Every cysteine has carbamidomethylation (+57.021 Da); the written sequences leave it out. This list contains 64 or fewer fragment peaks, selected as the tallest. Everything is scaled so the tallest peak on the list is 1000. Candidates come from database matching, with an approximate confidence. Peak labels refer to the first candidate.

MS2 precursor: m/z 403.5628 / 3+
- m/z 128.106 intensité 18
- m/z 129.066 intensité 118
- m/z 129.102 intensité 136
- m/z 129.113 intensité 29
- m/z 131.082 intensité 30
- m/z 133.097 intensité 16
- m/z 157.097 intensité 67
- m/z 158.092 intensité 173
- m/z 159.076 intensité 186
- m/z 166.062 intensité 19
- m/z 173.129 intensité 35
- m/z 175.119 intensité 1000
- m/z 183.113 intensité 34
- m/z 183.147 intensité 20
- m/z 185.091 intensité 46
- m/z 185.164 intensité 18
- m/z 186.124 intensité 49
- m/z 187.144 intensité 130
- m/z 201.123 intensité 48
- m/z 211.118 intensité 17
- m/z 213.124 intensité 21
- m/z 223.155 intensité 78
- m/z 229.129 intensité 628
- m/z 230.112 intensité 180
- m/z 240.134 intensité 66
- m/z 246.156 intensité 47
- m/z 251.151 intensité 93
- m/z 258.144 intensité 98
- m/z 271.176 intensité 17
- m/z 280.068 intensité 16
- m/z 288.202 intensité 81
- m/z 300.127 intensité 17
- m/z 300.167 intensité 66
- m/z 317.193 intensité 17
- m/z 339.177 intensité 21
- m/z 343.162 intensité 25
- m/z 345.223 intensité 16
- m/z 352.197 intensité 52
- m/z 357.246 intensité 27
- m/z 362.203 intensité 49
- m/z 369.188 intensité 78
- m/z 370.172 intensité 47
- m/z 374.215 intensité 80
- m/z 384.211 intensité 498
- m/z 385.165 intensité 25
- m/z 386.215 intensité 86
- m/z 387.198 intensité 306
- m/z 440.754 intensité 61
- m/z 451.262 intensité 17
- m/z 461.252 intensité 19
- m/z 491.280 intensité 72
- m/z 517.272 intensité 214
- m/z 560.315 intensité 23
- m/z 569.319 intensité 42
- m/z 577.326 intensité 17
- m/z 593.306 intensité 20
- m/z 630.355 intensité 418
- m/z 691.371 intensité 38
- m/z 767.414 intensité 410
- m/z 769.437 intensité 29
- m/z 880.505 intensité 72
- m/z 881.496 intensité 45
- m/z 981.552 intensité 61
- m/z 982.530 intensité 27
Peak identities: y1 +R = 175.12, y2 +I = 288.20, y4 +DN = 517.27, y5 +I = 630.36, y6 +H = 767.41, y6 2+ = 384.21, y7 +L = 880.51, y7 2+ = 440.75, y8 +T = 981.55, y8 2+ = 491.28, y10 2+ +GV = 569.32, b2 +AG = 129.07, y1-NH3 = 158.09, y2-NH3 = 271.18, y10-H2O 2+ = 560.32, int. GV-CO = 129.10, int. GV = 157.10, int. VT-CO = 173.13, int. VT-H2O = 183.11, int. VT = 201.12, int. LH-CO = 223.16, int. GVT-H2O = 240.13, int. LH = 251.15, int. GVT = 258.14, int. IDN = 343.16, int. TLH = 352.20, imm(R) = 129.11
Possible sequences:
- AGVTLHIDNIR	99%
PTMs: none
Share of listed intensity explained: 62%
Protein match: Imidazoleglycerol-phosphate dehydratase (hisB, Q1LIA8)
Organism: Cupriavidus metallidurans
Precursor neutral mass: 1207.667 Da
Residues whose order the peaks leave open: D8-N9

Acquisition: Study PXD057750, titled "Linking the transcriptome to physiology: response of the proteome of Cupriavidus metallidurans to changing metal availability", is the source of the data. The biological material was derived from Cupriavidus metallidurans CH34. Experimental condition: medium: Tris-buffered mineral salt medium with sodium gluconate. The digestion used trypsin. MS2 spectra: HCD, acquired on Orbitrap Exploris 480.